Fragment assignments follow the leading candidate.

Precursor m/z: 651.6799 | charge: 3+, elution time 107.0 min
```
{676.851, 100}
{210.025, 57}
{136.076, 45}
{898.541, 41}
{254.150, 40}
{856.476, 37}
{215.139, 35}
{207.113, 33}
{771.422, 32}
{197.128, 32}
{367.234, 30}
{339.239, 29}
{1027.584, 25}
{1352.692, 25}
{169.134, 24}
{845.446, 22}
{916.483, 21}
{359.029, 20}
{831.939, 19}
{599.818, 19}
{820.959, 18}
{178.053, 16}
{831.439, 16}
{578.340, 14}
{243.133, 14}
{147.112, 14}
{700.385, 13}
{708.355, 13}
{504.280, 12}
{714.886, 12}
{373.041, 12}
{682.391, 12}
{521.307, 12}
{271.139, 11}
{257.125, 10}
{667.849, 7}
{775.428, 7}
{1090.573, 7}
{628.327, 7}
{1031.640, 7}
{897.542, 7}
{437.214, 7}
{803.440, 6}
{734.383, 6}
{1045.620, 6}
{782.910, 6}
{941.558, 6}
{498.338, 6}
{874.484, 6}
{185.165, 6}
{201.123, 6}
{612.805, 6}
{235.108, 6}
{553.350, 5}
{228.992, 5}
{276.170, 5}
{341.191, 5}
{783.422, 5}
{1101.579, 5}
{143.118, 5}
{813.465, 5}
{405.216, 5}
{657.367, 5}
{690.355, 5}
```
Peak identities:
136.076  imm. Y
147.112  y1
207.113  a2
235.108  b2
254.150  int. PVG
257.125  int. GQA
341.191  y3
367.234  int. PVGI
437.214  int. PGPGQ
521.307  int. PVGIPG
553.350  y5
599.818  y11++
628.327  y12++
667.849  y13-H2O++
676.851  y13++
682.391  y6
845.446  y7
916.483  y8
1090.573  b12-H2O
1101.579  y10
1352.692  y13
Peptide call: AYPVGIPGPGQAYELVGHK (confident, 99%)
Mods: none; Bond coverage: 11 of 18; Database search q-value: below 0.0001; Protein: Probable acyl-CoA dehydrogenase (PA3972, Q9HX44); Residues: 201-219; Organism: Pseudomonas aeruginosa; Order not fixed by the main ion series: A1-Y2, P3-I6, G10-Q11, L15-V16, G17-H18

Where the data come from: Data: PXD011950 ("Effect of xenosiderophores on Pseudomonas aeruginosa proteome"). Material from Pseudomonas aeruginosa PAO1 was analysed. Sample details: strain: PAO1; material: cell lysate; medium: iron-starvation medium. Proteins were cut into peptides with trypsin. The peptides were measured on Q Exactive.